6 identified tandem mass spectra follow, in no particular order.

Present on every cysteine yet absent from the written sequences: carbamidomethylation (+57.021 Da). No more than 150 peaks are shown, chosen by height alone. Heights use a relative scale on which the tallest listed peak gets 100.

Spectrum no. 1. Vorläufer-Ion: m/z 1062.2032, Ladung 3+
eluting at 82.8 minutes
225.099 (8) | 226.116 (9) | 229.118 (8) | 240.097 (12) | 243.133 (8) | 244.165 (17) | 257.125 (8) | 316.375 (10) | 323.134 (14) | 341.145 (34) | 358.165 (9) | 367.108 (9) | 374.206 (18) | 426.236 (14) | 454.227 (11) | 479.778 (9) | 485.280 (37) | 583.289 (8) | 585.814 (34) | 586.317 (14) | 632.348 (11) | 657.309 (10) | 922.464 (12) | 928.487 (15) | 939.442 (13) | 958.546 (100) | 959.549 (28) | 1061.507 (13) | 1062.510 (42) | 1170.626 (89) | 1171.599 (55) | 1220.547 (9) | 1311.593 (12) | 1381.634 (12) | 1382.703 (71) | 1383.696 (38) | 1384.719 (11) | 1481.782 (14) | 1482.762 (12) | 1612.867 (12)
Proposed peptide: QQTIEDLEVASDPLYVPDPDPTKFPVNR via the M+1 peak
Posterior probability: 90%
Chemical formula: C142H219N35O48
Matched peaks:
229.118 int DL
240.097 b2-NH3
243.133 int IE
257.125 b2
341.145 b3-NH3
358.165 b3
374.206 int PLY
454.227 b4-NH3
479.778 y8^2
485.280 y4
585.814 y10^2
586.317 y10^2+i
632.348 y5
939.442 b8-H2O
958.546 y8
959.549 y8+i
1170.626 y10
1311.593 b12-H2O
1382.703 y12
1383.696 y12+i
1481.782 y13

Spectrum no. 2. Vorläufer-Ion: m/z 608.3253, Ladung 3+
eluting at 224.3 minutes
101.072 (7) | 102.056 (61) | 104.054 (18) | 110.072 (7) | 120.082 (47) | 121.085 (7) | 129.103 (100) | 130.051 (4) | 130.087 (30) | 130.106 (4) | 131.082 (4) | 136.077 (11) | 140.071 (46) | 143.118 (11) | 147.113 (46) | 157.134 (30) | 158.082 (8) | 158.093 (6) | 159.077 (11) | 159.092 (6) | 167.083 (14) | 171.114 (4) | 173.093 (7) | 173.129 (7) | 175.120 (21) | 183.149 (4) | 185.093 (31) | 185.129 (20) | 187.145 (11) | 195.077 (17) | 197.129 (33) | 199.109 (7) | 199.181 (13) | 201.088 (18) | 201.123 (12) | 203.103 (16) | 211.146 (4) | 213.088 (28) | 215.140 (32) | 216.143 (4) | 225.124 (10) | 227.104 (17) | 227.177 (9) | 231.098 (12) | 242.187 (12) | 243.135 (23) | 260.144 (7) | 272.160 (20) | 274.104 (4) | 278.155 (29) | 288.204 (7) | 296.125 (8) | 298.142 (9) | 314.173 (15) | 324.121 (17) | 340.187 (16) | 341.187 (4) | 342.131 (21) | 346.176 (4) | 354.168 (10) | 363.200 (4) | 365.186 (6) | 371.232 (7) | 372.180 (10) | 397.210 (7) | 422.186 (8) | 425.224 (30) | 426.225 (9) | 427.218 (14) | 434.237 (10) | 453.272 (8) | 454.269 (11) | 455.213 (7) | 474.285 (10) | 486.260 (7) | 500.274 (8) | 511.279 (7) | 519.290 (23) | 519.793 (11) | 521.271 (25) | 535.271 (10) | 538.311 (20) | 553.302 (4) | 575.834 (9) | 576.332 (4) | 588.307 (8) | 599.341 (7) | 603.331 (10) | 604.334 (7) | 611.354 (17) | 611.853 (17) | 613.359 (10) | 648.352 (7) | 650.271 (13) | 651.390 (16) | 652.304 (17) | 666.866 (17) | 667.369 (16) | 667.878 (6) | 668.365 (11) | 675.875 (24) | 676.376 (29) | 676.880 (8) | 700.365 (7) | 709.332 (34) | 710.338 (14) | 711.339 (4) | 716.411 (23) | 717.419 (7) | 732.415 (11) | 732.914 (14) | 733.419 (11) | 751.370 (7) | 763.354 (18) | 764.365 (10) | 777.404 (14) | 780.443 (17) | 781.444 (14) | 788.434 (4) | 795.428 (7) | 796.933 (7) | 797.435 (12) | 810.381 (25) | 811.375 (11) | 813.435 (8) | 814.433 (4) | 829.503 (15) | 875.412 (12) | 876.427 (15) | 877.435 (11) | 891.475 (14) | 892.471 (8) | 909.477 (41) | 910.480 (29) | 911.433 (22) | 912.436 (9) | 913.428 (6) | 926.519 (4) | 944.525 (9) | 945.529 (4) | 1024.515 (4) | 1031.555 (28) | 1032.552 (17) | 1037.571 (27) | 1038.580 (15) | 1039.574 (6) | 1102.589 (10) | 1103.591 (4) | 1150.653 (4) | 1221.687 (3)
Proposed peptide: ETEIEALKEELLFMK
Posterior probability: 99%
Chemical formula: C82H135N17O27S
Matched peaks:
102.056 a1
104.054 immonium M
120.082 immonium F
121.085 immonium F+i
129.103 y1-H2O
130.087 y1-NH3
130.106 y1-H2O+i
147.113 y1
203.103 a2
213.088 b2-H2O
231.098 b2
260.144 y2-H2O
278.155 y2
314.173 int IEA
342.131 b3-H2O
354.168 int EIE-H2O
371.232 int LKE
372.180 int EIE
425.224 y3
426.225 y3+i
455.213 b4-H2O
500.274 int LKEE
519.290 y8^2
519.793 y8^2+i
538.311 y4
575.834 y9^2
576.332 y9^2+i
611.354 y10^2
611.853 y10^2+i
651.390 y5
666.866 y11-H2O^2
667.369 y11-H2O^2+i
675.875 y11^2
676.376 y11^2+i
676.880 y11^2+2i
732.415 y12^2
732.914 y12^2+i
733.419 y12^2+2i
780.443 y6
781.444 y6+i
788.434 y13-NH3^2
796.933 y13^2
797.435 y13^2+i
891.475 y7-H2O
892.471 y7-H2O+i
909.477 y7
910.480 y7+i
1037.571 y8
1038.580 y8+i
1039.574 y8+2i
1150.653 y9
1221.687 y10

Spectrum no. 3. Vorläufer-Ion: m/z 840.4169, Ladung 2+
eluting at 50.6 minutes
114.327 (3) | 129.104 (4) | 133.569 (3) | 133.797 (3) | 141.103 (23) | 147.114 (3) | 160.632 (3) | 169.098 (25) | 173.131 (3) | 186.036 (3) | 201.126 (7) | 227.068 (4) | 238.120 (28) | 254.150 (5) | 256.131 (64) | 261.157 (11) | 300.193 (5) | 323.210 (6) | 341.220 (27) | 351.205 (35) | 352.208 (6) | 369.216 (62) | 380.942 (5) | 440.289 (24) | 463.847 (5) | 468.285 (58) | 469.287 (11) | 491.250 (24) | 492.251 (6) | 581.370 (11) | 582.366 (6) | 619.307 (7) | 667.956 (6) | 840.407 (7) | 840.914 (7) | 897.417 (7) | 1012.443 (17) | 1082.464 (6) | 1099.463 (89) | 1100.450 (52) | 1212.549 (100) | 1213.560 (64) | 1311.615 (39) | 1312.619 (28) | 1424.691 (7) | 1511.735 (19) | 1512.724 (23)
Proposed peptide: PASLVISDDYQTENK
Posterior probability: 99%
Chemical formula: C72H114N18O28
Matched peaks:
129.104 y1-H2O
141.103 a2
147.114 y1
169.098 b2
173.131 int SL-CO
201.126 int SL
238.120 b3-H2O
256.131 b3
261.157 y2
300.193 int SLV
341.220 a4
351.205 b4-H2O
352.208 b4-H2O+i
369.216 b4
440.289 a5
468.285 b5
469.287 b5+i
491.250 y4
492.251 y4+i
581.370 b6
619.307 y5
1099.463 y9
1212.549 y10
1213.560 y10+i
1311.615 y11
1312.619 y11+i
1424.691 y12
1511.735 y13

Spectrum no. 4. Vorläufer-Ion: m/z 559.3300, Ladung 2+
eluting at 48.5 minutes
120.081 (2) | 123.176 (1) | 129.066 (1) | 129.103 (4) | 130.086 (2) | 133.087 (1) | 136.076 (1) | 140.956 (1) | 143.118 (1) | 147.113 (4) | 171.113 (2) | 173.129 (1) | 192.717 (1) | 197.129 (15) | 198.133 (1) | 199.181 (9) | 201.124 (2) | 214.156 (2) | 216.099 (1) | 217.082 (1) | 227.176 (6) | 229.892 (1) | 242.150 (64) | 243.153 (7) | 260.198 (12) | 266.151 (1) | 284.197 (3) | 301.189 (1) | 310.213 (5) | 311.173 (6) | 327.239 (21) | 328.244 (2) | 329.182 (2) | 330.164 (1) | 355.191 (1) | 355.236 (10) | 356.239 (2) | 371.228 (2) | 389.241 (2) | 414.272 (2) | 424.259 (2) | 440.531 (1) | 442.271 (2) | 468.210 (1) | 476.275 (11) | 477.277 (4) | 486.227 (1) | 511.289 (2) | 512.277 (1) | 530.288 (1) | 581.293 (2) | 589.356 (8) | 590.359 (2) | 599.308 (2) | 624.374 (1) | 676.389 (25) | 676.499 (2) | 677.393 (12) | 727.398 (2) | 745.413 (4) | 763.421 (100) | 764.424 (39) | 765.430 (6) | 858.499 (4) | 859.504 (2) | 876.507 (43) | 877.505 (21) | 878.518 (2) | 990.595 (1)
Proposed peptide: AGLLSSISELK
Posterior probability: 99%
Chemical formula: C49H88N12O17
Matched peaks:
129.066 b2
129.103 y1-H2O
130.086 y1-NH3
143.118 int GL-CO
147.113 y1
171.113 int GL
173.129 int LS-CO
199.181 int LL-CO
201.124 int LS
214.156 a3
217.082 int SE
227.176 int LL
242.150 b3
243.153 b3+i
260.198 y2
284.197 int GLL
327.239 a4
328.244 a4+i
330.164 int ISE
355.236 b4
356.239 b4+i
371.228 y3-H2O
389.241 y3
414.272 a5
424.259 b5-H2O
442.271 b5
476.275 y4
477.277 y4+i
511.289 b6-H2O
589.356 y5
590.359 y5+i
624.374 b7-H2O
676.389 y6
677.393 y6+i
745.413 y7-H2O
763.421 y7
764.424 y7+i
765.430 y7+2i
858.499 y8-H2O
859.504 y8-H2O+i
876.507 y8
877.505 y8+i

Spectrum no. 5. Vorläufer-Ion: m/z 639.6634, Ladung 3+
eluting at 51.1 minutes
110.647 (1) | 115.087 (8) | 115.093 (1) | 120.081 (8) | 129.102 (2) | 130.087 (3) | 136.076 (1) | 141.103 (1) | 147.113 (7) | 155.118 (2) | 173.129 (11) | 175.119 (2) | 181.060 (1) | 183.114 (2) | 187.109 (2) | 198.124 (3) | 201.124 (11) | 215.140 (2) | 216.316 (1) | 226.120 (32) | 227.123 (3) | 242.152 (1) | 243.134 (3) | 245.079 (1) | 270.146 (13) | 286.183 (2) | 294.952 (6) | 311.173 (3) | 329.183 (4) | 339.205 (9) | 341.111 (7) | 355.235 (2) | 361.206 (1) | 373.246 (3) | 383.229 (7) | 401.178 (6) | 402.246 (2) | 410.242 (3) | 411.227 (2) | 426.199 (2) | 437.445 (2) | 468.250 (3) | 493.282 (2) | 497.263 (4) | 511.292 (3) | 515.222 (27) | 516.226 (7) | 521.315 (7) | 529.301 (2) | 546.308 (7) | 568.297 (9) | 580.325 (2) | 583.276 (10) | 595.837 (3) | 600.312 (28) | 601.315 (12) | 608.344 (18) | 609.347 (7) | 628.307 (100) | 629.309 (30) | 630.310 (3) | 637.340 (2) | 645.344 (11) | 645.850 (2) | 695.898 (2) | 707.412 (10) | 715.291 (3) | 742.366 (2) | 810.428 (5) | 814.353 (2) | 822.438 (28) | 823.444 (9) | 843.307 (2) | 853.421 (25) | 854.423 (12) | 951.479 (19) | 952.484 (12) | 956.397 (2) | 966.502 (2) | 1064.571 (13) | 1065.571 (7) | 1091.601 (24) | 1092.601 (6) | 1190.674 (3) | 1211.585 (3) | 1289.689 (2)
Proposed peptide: REDNIPQLEDVSNFLK
Posterior probability: 99%
Chemical formula: C83H133N23O29
Matched peaks:
120.081 immonium F
129.102 y1-H2O
130.087 y1-NH3
147.113 y1
187.109 int VS
198.124 int PQ-CO
215.140 int LE-CO
226.120 int PQ
227.123 int PQ+i
242.152 int QL
243.134 int LE
245.079 int ED
339.205 int IPQ
401.178 b3
468.250 int PQLE
515.222 b4
516.226 b4+i
521.315 y4
583.276 int PQLED
600.312 a5
601.315 a5+i
608.344 y5
609.347 y5+i
628.307 b5
629.309 b5+i
630.310 b5+2i
645.344 y11^2
645.850 y11^2+i
707.412 y6
822.438 y7
823.444 y7+i
853.421 b7
854.423 b7+i
951.479 y8
952.484 y8+i
966.502 b8
1064.571 y9
1065.571 y9+i
1289.689 y11

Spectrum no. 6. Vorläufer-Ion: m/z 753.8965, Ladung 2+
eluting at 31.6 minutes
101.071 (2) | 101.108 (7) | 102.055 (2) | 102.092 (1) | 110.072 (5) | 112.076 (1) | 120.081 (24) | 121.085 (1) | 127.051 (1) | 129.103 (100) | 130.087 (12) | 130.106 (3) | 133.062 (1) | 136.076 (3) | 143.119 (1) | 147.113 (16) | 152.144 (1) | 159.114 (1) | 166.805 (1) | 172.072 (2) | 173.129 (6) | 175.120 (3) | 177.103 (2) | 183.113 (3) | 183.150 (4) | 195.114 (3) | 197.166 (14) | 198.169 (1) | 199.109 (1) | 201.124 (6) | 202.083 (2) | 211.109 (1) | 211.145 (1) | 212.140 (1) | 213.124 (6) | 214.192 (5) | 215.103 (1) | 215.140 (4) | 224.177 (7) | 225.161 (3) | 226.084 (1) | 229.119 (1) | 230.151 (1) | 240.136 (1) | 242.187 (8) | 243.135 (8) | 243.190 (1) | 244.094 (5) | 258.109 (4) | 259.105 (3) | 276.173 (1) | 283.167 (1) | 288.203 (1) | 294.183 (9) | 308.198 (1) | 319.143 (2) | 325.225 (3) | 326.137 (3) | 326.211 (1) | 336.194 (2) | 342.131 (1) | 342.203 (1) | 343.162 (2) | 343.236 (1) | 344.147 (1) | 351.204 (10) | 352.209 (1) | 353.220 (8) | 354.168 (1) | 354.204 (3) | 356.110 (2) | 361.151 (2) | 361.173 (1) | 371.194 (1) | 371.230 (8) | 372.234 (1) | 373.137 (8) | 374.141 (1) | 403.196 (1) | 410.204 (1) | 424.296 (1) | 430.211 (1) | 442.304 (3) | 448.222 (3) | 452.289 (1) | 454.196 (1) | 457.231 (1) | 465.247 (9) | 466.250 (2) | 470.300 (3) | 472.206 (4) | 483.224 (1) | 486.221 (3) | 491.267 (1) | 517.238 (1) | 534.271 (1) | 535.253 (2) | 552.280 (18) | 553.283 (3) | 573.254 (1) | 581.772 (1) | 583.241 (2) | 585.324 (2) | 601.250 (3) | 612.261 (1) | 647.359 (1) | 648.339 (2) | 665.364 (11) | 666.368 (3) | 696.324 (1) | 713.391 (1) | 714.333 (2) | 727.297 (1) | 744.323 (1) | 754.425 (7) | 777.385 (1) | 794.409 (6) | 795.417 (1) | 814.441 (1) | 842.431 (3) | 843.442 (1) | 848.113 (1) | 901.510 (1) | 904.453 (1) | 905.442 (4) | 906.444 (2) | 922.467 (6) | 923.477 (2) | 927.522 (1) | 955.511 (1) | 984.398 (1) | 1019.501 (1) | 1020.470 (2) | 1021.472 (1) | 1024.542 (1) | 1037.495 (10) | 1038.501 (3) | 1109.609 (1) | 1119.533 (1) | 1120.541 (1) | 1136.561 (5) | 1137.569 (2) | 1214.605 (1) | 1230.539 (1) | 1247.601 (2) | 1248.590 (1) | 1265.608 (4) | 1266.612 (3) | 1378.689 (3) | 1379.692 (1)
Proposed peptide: KLEVDQELSNGFK
Posterior probability: 99%
Chemical formula: C66H107N17O23
Matched peaks:
101.071 immonium Q
101.108 a1
102.055 immonium E
120.081 immonium F
121.085 immonium F+i
129.103 y1-H2O
130.087 y1-NH3
130.106 y1-H2O+i
147.113 y1
172.072 int NG
173.129 int LS-CO
183.113 int LS-H2O
201.124 int LS
202.083 int SN
211.109 int EV-H2O
214.192 a2
215.103 int VD
215.140 int LE-CO
224.177 b2-H2O
225.161 b2-NH3
229.119 int EV
242.187 b2
243.135 int LE
243.190 b2+i
244.094 int DQ
258.109 int QE
259.105 int SNG
276.173 y2-H2O
294.183 y2
319.143 int NGF
326.137 int EVD-H2O
342.203 int LEV
343.162 int VDQ
343.236 a3
344.147 int EVD
351.204 y3
352.209 y3+i
353.220 b3-H2O
354.204 b3-NH3
371.194 int QEL
371.230 b3
372.234 b3+i
373.137 int DQE
374.141 int DQE+i
442.304 a4
448.222 y4-NH3
452.289 b4-H2O
457.231 int LEVD
465.247 y4
466.250 y4+i
470.300 b4
472.206 int EVDQ
486.221 int DQEL
534.271 y5-H2O
535.253 y5-NH3
552.280 y5
553.283 y5+i
585.324 b5
647.359 y6-H2O
648.339 y6-NH3
665.364 y6
666.368 y6+i
713.391 b6
777.385 y7-NH3
794.409 y7
795.417 y7+i
842.431 b7
843.442 b7+i
904.453 y8-H2O
905.442 y8-NH3
906.444 y8-NH3+i
922.467 y8
923.477 y8+i
927.522 a8
955.511 b8
1020.470 y9-NH3
1021.472 y9-NH3+i
1024.542 b9-H2O
1037.495 y9
1038.501 y9+i
1119.533 y10-NH3
1120.541 y10-NH3+i
1136.561 y10
1137.569 y10+i
1247.601 y11-H2O
1265.608 y11
1266.612 y11+i
1378.689 y12
1379.692 y12+i

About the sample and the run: In terms of species, the sample is from Homo sapiens. MS/MS fragmentation: HCD.